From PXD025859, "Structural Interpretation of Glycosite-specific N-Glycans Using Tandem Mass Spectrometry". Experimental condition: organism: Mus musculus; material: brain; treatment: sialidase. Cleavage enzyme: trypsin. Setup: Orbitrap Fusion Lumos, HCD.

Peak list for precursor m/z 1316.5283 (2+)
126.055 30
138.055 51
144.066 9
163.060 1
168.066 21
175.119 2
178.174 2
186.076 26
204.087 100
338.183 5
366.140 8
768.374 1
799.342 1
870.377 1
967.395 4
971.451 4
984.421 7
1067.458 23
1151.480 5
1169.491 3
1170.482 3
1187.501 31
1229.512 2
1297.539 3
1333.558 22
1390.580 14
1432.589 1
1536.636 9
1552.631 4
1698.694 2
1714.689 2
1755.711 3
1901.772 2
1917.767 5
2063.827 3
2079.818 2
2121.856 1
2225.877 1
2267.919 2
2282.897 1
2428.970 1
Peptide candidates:
1. N(HexNAc5Hex3Fuc1)ASNMEYR: 0.90
Matched intensity: 75%; Cleavages seen: 4 of 7; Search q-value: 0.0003; Precursor neutral mass: 2631.042 Da
Ions assigned:
126.055 30 n/a
138.055 51 HexNAc fragment oxonium
144.066 9 HexNAc fragment oxonium
163.060 1 n/a
168.066 21 HexNAc-2H2O oxonium
175.119 2 y1+
178.174 2 n/a
186.076 26 HexNAc-H2O oxonium
204.087 100 HexNAc oxonium
338.183 5 y2+
366.140 8 HexHexNAc oxonium
768.374 1 n/a
799.342 1 y6+
870.377 1 y7+
967.395 4 n/a
971.451 4 n/a
984.421 7 Y0+
1067.458 23 n/a
1151.480 5 n/a
1169.491 3 n/a
1170.482 3 n/a
1187.501 31 Y1+
1229.512 2 n/a
1297.539 3 n/a
1333.558 22 Y1+Fuc+
1390.580 14 Y2+
1432.589 1 n/a
1536.636 9 Y2+Fuc+
1552.631 4 Y3+
1698.694 2 n/a
1714.689 2 Y4+
1755.711 3 n/a
1901.772 2 n/a
1917.767 5 n/a
2063.827 3 n/a
2079.818 2 n/a
2121.856 1 n/a
2225.877 1 n/a
2267.919 2 n/a
2282.897 1 n/a
2428.970 1 n/a